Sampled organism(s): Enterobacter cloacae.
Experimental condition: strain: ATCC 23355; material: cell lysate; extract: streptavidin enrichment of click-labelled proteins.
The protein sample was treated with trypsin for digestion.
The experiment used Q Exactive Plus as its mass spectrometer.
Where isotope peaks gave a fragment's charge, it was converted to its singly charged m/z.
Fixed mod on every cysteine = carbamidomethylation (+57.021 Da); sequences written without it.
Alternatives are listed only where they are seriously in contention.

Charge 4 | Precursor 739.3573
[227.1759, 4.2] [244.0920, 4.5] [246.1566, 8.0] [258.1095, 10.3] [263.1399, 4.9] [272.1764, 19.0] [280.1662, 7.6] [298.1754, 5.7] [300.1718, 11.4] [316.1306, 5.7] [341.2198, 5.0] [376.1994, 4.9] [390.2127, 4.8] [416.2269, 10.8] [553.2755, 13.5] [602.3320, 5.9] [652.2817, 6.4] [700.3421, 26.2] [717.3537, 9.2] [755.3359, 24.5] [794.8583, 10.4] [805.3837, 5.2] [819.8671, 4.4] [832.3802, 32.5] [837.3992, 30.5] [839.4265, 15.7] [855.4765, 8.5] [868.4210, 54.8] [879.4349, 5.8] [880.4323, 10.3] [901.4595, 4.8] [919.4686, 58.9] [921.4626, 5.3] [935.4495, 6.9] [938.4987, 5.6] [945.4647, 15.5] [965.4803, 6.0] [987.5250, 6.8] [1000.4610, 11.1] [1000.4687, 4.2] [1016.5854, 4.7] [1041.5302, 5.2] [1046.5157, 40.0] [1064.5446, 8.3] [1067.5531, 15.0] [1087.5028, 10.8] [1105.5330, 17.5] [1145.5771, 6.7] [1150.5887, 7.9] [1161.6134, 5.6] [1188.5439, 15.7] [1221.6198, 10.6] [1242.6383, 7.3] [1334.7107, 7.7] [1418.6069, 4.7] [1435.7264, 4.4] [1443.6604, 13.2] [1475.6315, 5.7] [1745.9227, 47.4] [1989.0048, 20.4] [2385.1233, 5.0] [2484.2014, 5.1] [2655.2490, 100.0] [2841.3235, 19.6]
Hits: {"LWGNVDRPTVVELGDDTSYHFYSQR": "near certain"}
Precursor error: +0.2 ppm | Share of listed intensity explained: 37% | Bond coverage: 16 of 24 | Protein: Phage tail protein (HWQ14_08370, A0A7H8UCV9) | Neutral mass: 2953.400 Da | Residues the ladder does not order: G3-N4, D6-P8, T9-E12, S23-R25
Marked peaks: 2655.25 = y23, 837.40 = y6, 700.34 = y5, 2841.32 = y24, 272.18 = a2, 1188.54 = y9, 553.28 = y4, 300.17 = b2, 1000.46 = y7, 1087.50 = y8, 794.86 = y13 2+, 280.17 = int(PTV-H2O), 652.28 = y10 2+, 298.18 = int(PTV), 1475.63 = y12, 938.50 = b8, 921.46 = b8-NH3, 2484.20 = y21, 2385.12 = y20, 390.21 = y3, 1418.61 = y11